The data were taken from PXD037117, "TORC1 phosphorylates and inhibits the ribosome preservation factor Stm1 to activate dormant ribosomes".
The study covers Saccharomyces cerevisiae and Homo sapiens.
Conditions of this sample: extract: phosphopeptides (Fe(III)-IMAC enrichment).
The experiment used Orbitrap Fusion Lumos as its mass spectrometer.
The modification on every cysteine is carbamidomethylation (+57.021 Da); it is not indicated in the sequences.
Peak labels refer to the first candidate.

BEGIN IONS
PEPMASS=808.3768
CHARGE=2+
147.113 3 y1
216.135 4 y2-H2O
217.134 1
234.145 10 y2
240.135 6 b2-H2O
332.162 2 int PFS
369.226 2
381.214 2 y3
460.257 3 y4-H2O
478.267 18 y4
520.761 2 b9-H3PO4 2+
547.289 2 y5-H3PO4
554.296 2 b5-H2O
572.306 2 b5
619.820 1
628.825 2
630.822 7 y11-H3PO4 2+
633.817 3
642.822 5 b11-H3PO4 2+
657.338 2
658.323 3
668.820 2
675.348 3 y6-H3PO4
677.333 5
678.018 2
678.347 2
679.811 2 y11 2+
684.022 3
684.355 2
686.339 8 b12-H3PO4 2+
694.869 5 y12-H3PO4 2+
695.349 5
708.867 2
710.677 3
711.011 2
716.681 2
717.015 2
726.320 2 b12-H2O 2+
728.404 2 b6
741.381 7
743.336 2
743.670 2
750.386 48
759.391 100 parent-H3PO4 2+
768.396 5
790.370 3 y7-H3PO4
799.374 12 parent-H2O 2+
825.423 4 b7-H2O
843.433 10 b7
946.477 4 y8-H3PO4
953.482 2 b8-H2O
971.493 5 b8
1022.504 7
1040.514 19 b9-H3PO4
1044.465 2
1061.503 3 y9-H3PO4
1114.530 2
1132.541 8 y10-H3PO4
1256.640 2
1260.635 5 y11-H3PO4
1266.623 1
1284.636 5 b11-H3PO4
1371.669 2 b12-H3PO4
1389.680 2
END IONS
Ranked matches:
- EKKADRDQS(+79.97)PFSK (firm, 99%)
Modifications: phosphorylation on S9; Monoisotopic mass: 1614.7403 Da; Error: -0.8 ppm; Cleavages seen: 9 of 12; Neutral mass: 1614.739 Da